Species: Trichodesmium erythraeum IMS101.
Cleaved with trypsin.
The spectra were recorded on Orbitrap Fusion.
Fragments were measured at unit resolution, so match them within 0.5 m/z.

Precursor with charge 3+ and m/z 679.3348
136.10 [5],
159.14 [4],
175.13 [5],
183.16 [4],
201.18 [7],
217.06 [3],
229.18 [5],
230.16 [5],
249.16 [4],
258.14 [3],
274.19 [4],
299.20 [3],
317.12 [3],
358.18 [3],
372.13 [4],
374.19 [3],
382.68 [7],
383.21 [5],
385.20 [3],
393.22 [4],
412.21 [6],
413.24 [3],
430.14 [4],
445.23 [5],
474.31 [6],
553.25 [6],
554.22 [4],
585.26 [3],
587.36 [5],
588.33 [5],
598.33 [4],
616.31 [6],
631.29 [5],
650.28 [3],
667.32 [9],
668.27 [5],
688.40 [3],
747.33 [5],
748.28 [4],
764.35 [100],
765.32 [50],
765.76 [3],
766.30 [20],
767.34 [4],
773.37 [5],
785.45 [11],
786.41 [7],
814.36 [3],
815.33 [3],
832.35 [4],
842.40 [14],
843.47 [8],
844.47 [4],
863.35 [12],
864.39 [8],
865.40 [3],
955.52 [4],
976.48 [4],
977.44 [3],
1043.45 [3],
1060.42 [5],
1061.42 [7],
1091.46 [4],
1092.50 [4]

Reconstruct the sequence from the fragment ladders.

The precursor m/z of 679.3348 at charge 3+ translates to a neutral mass of 2034.983 Da.

We read the y series from the C-terminus, starting from water plus a proton (19.018):
y1 175.13: +156.11 = R
y3 393.22: +218.09 = a gap consistent with A + F, or A + M(+15.99), or M + S
y4 553.25: +160.03 = C(+57.02)
y5 667.32: +114.07 = N
y6 764.35: +97.03 = P
y7 863.35: +99.00 = V
y8 976.48: +113.13 = L/I
y9 1091.46: +114.98 = D
From the last y ion to the whole peptide (MH+): 944.53 = an open gap

b ions, from the N-terminus, starting at a proton (1.007):
b2 230.16: +229.15 = a gap consistent with D + N, or K/Q + T
b3 317.12: +86.96 = S
b4 430.14: +113.02 = L/I
b5 616.31: +186.17 = W
b7 832.35: +216.04 = a gap consistent with D + T, or E + S
b9 1060.42: +228.07 = a gap consistent with D + L/I, or E + V, or M + P, or N + N

Across the two ladders, b 832.35 to the complement of y 1091.46: 113.19 = L/I

Sequence with mass gaps: [229.15]SLW[216.04]LDLVPNC[Carbamidomethyl][218.09]R. Any L could be I.

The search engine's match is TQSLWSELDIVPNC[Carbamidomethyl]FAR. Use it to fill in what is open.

- TQ: calculated 229.106, observed 229.15
- SE: calculated 216.075, observed 216.04
- FA: calculated 218.106, observed 218.09
Peptide mass: 2034.983 Da (calculated).

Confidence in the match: almost certain
What each peak is:
- W immonium, 159.14
- y1+, 175.13
- y2-NH3+, 229.18
- b2+, 230.16
- b3+, 317.12
- y3+, 393.22
- b4-H2O+, 412.21
- b4+, 430.14
- y4+, 553.25
- b10++, 587.36
- b5-H2O+, 598.33
- b5+, 616.31
- y5-NH3+, 650.28
- y5+, 667.32
- y5+ 13C, 668.27
- y6-NH3+, 747.33
- y6+, 764.35
- y6+ 13C, 765.32
- b7-H2O+, 814.36
- b7+, 832.35
- y7+, 863.35
- y7+ 13C, 864.39
- y8+, 976.48
- y8+ 13C, 977.44
- b9+, 1060.42
- y9+, 1091.46